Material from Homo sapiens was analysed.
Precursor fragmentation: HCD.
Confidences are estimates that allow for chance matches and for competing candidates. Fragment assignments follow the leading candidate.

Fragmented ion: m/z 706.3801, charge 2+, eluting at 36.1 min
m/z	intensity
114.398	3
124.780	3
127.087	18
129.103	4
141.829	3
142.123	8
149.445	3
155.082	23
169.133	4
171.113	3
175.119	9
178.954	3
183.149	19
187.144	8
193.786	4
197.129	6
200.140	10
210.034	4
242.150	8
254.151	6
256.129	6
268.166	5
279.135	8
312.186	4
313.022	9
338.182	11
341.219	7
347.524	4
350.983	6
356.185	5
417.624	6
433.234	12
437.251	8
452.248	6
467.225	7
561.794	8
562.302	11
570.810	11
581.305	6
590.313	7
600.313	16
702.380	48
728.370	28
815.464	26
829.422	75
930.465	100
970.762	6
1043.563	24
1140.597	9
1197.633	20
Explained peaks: 175.12 [y1 +R], 338.18 [y2 +Y], 437.25 [y3 +V], 600.31 [y4 +Y], 728.37 [y5 +Q], 829.42 [y6 +T], 930.47 [y7 +T], 1043.56 [y8 +L], 1140.60 [y9 +P], 570.81 [y9++], 1197.63 [y10 +G], 561.79 [y9-H2O++], 590.31 [y10-H2O++], 197.13 [b2-H2O], 254.15 [b3-H2O], 187.14 [a2], 127.09 [int. GP-CO], 155.08 [int. GP], 256.13 [int. TGP], 268.17 [int. GPL]
Proposed peptide: LTGPLTTQYVYR
Confidence in the match: near certain, 99%
Formula: C65H102N16O19 | Monoisotopic mass: 1410.7507 Da | Bonds covered: 10 of 11 | Source protein: Lysosomal proton-coupled steroid conjugate and bile acid symporter SLC46A3 (SLC46A3, Q7Z3Q1) | Protein positions: 19-30 | Species: Homo sapiens | Observed mass: 1410.746 Da | Order not fixed by the main ion series: L1-T2